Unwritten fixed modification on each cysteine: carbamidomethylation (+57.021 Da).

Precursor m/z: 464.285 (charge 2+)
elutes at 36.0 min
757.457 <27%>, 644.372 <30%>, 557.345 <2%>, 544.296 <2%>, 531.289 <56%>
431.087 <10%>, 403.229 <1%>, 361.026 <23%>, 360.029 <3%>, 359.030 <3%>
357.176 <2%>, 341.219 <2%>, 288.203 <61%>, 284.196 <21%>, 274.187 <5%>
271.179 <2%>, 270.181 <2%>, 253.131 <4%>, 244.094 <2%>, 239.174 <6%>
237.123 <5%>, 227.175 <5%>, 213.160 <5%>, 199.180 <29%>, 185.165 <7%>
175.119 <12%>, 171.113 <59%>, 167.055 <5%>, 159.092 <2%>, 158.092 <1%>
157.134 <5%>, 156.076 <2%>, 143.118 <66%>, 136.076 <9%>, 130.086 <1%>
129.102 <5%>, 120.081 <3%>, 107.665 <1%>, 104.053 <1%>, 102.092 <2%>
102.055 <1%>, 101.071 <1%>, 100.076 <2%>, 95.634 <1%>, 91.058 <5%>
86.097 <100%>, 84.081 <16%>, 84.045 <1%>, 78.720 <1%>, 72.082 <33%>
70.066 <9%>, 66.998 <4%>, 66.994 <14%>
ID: AVLIGADLR
Est. probability: 99%
Modifications: none
Calculated mass: 926.5549 Da
Share of listed intensity explained: 77%
From protein: Pentapeptide repeats containing protein (CCNA_01968, A0A0H3CAS8)
Protein positions: 64-72
Taxon: Caulobacter vibrioides
Observed mass: 926.555 Da
Interpreted peaks:
- 72.082: Imm-V
- 86.097: Imm-L/I
- 143.118: a2
- 158.092: y1-NH3
- 171.113: b2
- 175.119: y1
- 185.165: int VL-CO
- 199.180: int LI-CO
- 213.160: int VL
- 227.175: int LI
- 244.094: int GAD
- 271.179: y2-NH3
- 284.196: b3
- 288.203: y2
- 357.176: int IGAD
- 403.229: y3
- 531.289: y5
- 644.372: y6
- 757.457: y7

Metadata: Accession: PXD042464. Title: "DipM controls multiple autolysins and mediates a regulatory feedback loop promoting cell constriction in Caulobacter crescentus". Sample source (organism): Caulobacter vibrioides. Recorded for this sample: strain: NA1000 derivative; material: cells; extract: anti-FLAG co-immunoprecipitation after formaldehyde crosslinking. Cleavage enzyme: trypsin. Spectra were acquired by HCD fragmentation; the instrument was Q Exactive Plus.